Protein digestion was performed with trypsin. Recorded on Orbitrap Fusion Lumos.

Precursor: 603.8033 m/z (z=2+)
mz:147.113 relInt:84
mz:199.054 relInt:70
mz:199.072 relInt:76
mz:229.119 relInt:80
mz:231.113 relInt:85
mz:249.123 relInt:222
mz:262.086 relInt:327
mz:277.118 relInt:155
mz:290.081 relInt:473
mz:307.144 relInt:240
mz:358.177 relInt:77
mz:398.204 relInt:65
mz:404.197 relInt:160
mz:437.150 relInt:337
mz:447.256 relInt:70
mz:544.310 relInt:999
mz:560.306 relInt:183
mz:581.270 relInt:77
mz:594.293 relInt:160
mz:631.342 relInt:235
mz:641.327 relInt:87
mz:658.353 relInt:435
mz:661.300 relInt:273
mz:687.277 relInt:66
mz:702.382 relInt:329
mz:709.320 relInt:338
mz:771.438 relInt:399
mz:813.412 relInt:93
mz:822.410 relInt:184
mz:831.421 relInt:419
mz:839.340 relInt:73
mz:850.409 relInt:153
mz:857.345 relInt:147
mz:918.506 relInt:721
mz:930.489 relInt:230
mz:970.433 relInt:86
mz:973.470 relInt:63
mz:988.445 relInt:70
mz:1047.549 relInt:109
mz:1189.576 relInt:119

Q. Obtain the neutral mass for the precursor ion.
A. It is 1205.592 Da, since (m/z − 1.00728) × 2 gives that value.

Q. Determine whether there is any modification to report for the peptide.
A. Negative.

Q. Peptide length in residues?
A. A total of 11 residues.

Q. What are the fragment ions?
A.
147.113: y1
560.306: y5
631.342: y6
702.382: y7
831.421: y8
930.489: y9
277.118: b2
813.412: y8-18
358.177: b3-18
249.123: a2

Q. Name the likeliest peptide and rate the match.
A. EFVEAAGDQLK - very strong, 99%
Probably co-isolated: C[Carbamidomethyl]EFLNPGGSVK [z=2] - b2 290.081, b3 437.150, y5 447.256, y6 544.310, y7 658.353, y8 771.438, y9 918.506, y10 1047.549